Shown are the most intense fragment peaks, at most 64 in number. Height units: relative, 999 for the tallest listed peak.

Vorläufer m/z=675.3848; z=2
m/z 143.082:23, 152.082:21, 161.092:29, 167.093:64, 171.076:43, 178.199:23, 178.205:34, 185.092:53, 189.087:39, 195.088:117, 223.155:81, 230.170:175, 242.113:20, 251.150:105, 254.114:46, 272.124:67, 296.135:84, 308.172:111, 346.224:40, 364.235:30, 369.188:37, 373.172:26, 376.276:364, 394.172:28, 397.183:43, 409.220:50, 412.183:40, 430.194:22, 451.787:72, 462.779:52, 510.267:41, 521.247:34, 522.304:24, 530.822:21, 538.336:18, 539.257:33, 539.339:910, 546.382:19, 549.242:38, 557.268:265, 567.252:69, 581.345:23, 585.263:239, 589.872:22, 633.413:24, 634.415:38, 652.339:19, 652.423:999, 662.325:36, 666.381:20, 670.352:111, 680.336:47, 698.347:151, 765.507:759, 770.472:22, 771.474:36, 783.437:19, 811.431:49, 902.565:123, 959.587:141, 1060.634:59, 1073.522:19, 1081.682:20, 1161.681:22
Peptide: STTTGHLIYK(+229.16)
How sure: near certain
Elemental formula: C58[13C]4H101N14[15N]O18; Mass error: -0.2 ppm
Identified fragments: 376.276 y1 +K(+229.16); 539.339 y2 +Y; 652.423 y3 +I; 765.507 y4 +L; 902.565 y5 +H; 451.787 y5(2+); 959.587 y6 +G; 1060.634 y7 +T; 530.822 y7(2+); 1161.681 y8 +T; 581.345 y8(2+); 189.087 b2 +ST; 585.263 b6; 698.347 b7 +L; 811.431 b8 +I; 634.415 y3-H2O; 171.076 b2-H2O; 272.124 b3-H2O; 373.172 b4-H2O; 430.194 b5-H2O; 567.252 b6-H2O; 680.336 b7-H2O; 161.092 a2; 557.268 a6; 670.352 a7; 783.437 a8; 666.381 precursor-H2O(2+); 167.093 int(GH-CO); 195.088 int(GH); 223.155 int(HL-CO); 251.150 int(HL); 296.135 int(TGH); 308.172 int(GHL); 364.235 int(HLI); 397.183 int(TTGH); 409.220 int(TGHL); 230.170 cleaved tag

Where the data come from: Biological source: Mus musculus. The sample: run type: fraction series; material: liver; genotype: Hlcs floxed; time: 24 h fasted; tmt mix: eGFP-injected control and iCre-injected Hlcs liver knockout; fraction: 15. Proteins were subjected to digestion with trypsin. Measured on Orbitrap Fusion Lumos (HCD).